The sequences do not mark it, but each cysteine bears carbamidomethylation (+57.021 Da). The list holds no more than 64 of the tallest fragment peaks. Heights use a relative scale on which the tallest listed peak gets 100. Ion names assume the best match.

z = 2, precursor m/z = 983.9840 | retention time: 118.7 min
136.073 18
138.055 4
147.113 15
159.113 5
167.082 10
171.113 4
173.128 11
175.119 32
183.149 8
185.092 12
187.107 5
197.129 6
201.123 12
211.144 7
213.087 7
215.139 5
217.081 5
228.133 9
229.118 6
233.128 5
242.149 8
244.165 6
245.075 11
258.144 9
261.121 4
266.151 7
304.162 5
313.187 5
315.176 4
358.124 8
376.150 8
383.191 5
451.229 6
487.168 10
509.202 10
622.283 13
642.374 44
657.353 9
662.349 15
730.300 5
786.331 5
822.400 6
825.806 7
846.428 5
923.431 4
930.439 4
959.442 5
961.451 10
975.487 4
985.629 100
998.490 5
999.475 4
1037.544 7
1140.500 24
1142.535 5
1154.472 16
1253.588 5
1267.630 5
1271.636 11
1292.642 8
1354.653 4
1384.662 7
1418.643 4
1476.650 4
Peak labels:
- 147.113: y1 +K
- 509.202: y4 +CSD
- 622.283: y5 +I
- 822.400: y7 +TV
- 1140.500: y10 +GCT
- 1253.588: y11 +L
- 201.123: b2 +SL
- 173.128: a2
Best candidate: SLPSVETLGCTTVICSDK
Confidence in the match: 90%
Lower-ranked matches: -
Formula: C81H139N21O31S2; Calculated monoisotopic mass: 1965.9387 Da; Precursor mass error: +7.5 ppm; Backbone bonds with an ion: 7 of 17; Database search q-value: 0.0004; Organism: Schistosoma mansoni; Measured neutral mass: 1965.953 Da; Residues the ladder does not order: S1-L2, P3-T7, G9-T11, T12-V13, C15-D17

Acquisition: The sample comes from Schistosoma mansoni. Protein cleavage by trypsin.